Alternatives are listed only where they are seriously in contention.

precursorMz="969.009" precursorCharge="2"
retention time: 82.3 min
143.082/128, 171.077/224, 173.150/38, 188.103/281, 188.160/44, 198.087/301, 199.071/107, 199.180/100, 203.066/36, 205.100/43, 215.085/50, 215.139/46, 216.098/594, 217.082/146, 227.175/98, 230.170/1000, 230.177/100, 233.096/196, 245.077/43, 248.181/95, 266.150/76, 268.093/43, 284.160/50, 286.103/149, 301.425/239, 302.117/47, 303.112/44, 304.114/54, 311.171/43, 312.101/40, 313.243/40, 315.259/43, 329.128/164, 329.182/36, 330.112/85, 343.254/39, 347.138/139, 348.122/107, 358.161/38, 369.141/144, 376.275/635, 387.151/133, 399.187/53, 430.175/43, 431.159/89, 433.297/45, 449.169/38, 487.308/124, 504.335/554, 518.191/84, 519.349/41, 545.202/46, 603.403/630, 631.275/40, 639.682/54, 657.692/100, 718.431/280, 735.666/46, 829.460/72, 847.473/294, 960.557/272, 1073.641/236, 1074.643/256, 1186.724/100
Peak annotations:
188.103	a2
198.087	b2-H2O
199.071	b2-NH3
199.180	internal IL-CO
203.066	internal DS
205.100	internal TM-CO
215.085	internal TM-H2O
215.139	internal TI
216.098	b2
217.082	internal TD
227.175	internal IL
230.170	cleaved tag
233.096	internal TM
245.077	internal ED
286.103	internal TDS-H2O
304.114	internal TDS
329.128	b3-H2O
330.112	b3-NH3
347.138	b3
348.122	internal MTD
358.161	internal LED
376.275	y1
430.175	b4-H2O
431.159	b4-NH3
449.169	internal TMTD
487.308	y2-NH3
504.335	y2
545.202	b5-H2O
603.403	y3
718.431	y4
829.460	y5-H2O
847.473	y5
960.557	y6
1073.641	y7
1074.643	y7 isotope
1186.724	y8
ID: NTMTDSTILLEDVQK[TMT6plex] [0.99]
Modified residues: a TMT 6/10/11-plex tag on K15
Chemical formula: C79[13C]4H142N19[15N]O30S
Calculated mass: 1936.0026 Da
Bond coverage: 10 of 14
Measured neutral mass: 1936.003 Da

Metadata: Organism: Mus musculus. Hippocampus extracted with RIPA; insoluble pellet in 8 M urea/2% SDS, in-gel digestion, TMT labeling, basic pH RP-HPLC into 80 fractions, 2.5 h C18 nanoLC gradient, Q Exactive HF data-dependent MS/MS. Sample conditions: run type: fraction series; material: hippocampus; time: 12 months of age; extract: RIPA-insoluble fraction (8 M urea, 2% SDS); tmt mix: wild type and N40K transgenic; fraction: 25. Digestion was done with trypsin. Which instrument and fragmentation? Q Exactive HF and HCD.